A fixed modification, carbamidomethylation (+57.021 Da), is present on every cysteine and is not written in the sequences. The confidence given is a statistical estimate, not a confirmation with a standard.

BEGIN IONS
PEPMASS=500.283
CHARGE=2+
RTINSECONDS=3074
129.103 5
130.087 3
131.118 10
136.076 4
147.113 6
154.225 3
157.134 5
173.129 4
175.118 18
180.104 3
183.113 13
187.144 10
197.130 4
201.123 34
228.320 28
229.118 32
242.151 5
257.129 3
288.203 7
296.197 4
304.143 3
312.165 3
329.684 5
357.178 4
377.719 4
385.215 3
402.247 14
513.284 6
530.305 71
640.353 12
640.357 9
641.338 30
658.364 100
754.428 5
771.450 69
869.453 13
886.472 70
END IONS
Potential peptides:
1) LDIQQNLR 99%
Theoretical neutral mass: 998.5509 Da; Share of listed intensity explained: 79%; Taxon: Kingella kingae
Annotation:
y1 +R	175.118
y2 +L	288.203
y3 +N	402.247
y4 +Q	530.305
y5 +Q	658.364
y5^2	329.684
y6 +I	771.450
y7 +D	886.472
b2 +LD	229.118
y3-17	385.215
y4-17	513.284
y5-17	641.338
y6-17	754.428
y6-17^2	377.719
y7-17	869.453
a2	201.123
IQ internal	242.151
DIQ internal	357.178

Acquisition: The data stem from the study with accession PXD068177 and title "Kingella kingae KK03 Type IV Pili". The specimen is from Kingella kingae PYKK081. Sample conditions: strain: KK03; genotype: wild type; material: purified type IV pili; medium: chocolate agar. The peptides come from proteins digested with trypsin. Tandem mass spectra were obtained on Orbitrap Exploris 480.